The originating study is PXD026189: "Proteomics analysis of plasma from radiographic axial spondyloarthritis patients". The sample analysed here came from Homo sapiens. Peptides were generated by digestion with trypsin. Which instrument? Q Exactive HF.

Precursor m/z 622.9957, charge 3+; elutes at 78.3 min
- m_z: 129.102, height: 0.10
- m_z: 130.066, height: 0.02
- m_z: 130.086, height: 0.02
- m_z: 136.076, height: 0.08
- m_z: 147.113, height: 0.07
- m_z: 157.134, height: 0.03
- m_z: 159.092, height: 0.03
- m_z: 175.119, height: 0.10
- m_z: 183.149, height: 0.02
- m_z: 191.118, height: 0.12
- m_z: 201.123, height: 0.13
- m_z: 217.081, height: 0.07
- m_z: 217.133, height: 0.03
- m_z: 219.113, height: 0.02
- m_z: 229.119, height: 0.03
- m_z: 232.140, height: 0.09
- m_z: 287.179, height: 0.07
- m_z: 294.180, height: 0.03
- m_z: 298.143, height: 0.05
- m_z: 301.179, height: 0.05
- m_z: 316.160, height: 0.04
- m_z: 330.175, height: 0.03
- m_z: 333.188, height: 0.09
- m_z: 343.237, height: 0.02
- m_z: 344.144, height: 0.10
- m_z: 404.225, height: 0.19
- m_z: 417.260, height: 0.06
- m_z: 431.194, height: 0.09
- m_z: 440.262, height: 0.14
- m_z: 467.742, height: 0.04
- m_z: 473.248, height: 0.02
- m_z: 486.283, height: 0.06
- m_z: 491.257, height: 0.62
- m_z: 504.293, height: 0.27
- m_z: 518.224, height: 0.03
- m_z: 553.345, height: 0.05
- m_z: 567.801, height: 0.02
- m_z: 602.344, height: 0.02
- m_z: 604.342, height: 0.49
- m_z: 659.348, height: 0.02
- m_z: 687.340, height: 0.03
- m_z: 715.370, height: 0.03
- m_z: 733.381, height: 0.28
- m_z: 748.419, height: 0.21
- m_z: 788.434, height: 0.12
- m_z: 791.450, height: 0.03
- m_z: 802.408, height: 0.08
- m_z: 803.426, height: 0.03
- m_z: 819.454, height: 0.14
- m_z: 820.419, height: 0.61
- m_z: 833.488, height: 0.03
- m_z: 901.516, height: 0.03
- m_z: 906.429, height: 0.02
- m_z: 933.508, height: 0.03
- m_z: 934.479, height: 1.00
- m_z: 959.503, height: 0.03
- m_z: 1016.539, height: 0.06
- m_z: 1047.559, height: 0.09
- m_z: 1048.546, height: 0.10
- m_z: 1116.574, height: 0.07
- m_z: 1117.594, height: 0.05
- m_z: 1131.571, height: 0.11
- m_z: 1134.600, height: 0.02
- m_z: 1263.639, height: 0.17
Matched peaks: 175.12 -> y1 +R, 232.14 -> y2 +G, 333.19 -> y3 +T, 404.23 -> y4 +A, 491.26 -> y5 +S, 604.34 -> y6 +L, 733.38 -> y7 +E, 820.42 -> y8 +S, 933.51 -> y9 +L, 1048.55 -> y10 +D, 417.26 -> b3 +RIF, 504.29 -> b4 +S, 301.18 -> b5^2 +P, 748.42 -> b6 +F, 819.45 -> b7 +A, 934.48 -> b8 +D, 467.74 -> b8^2, 1047.56 -> b9 +L, 1134.60 -> b10 +S, 567.80 -> b10^2, 1263.64 -> b11 +E, 316.16 -> y3-NH3, 473.25 -> y5-H2O, 715.37 -> y7-H2O, 802.41 -> y8-H2O, 486.28 -> b4-H2O, 1116.57 -> b10-H2O, 191.12 -> internal FA-CO, 201.12 -> internal LS, 217.08 -> internal SE, 219.11 -> internal FA, 229.12 -> internal DL, 431.19 -> internal PFAD
Matches:
1. RIFSPFADLSELSATGR (prob. 99%)
Modified residues: none | Molecular formula: C83H131N23O26 | Error: +0.9 ppm | Cleavages seen: 14 of 16 | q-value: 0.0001 | Protein: Protein Z-dependent protease inhibitor (SERPINA10, Q9UK55) | Precursor neutral mass: 1865.965 Da